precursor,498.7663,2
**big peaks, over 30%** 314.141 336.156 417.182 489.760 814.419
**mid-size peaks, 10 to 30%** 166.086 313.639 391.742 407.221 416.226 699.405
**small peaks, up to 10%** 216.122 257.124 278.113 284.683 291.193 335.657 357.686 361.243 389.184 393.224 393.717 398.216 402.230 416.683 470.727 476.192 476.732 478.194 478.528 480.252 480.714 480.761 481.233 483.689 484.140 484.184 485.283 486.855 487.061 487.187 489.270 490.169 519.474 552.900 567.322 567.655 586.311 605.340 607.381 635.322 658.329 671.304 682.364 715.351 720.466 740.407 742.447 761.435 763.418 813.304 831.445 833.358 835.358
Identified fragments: y1 +F 166.09, y7 740.41, b2 +QQ 257.12, b8 831.45, b8²⁺ 416.23, b5-H2O 586.31, b6-NH3 658.33, b7-NH3 715.35, b7-H2O²⁺ 357.69, b8-NH3 814.42, b8-H2O²⁺ 407.22, precursor-H2O²⁺ 489.76
Sequence: QQPHIAGVF
ID confidence: 55%

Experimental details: Species of origin: Homo sapiens. HLA class I (W6/32) and class II (Tü39, L243) peptide complexes immunoaffinity purified from tissue; peptides analysed by reversed-phase nanoLC-MS/MS on LTQ Orbitrap, five technical replicates per sample; Proteome Discoverer search, unspecific cleavage, 5% FDR. Sample conditions: material: tumor tissue; clinical group: clear cell renal cell carcinoma; extract: HLA class I peptides (W6/32 immunoprecipitation). Peptides analyzed as is, no protease digest. Fragmentation was carried out by CID, with LTQ Orbitrap as the instrument.